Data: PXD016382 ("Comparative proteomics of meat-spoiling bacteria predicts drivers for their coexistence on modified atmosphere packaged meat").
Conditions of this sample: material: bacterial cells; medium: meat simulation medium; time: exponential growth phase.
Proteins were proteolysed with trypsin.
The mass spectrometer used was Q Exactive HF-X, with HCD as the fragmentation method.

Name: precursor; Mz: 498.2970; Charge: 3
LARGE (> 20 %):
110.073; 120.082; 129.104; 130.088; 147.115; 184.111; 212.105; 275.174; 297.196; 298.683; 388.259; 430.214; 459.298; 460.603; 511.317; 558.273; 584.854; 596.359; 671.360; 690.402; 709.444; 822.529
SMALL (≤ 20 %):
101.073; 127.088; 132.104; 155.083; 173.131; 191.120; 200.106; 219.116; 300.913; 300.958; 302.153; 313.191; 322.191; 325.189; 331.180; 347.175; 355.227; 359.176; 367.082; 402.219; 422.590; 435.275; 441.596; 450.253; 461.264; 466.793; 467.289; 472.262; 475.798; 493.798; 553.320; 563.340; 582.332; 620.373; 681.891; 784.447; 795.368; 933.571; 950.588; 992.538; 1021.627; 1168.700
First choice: IGT[-18.0106]AFAQILHALGAK
Chance of being right: 0.85
Modified residues: dehydration on T3
Chemical formula: C70H113N19O17
Error: +8.7 ppm
Bonds covered: 13 of 14
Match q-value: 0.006
Measured neutral mass: 1491.869 Da
Stretches of unproven order: G13-A14
Ions assigned:
  101.073 Imm-Q
  110.073 Imm-H
  120.082 Imm-F
  127.088 int T[-18.0106]A-28
  129.104 y1-18
  130.088 y1-17
  147.115 y1
  155.083 int T[-18.0106]A
  191.120 int AF-28
  200.106 int AQ
  212.105 int GT[-18.0106]A
  219.116 int AF
  275.174 y3
  297.196 a4
  298.683 y6^2
  302.153 int T[-18.0106]AF
  313.191 int AQI
  322.191 int LHA
  325.189 b4
  347.175 int FAQ
  355.227 y7^2
  359.176 int GT[-18.0106]AF
  388.259 y4
  435.275 int ILHA
  441.596 y13^3
  459.298 y5
  460.603 y14^3
  467.289 y9-17^2
  472.262 b5
  475.798 y9^2
  511.317 y10^2
  553.320 b11^2
  584.854 y11^2
  596.359 y6
  620.373 y12^2
  671.360 b7
  681.891 y14-17^2
  690.402 y14^2
  709.444 y7
  784.447 b8
  822.529 y8
  933.571 y9-17
  950.588 y9
  1021.627 y10
  1168.700 y11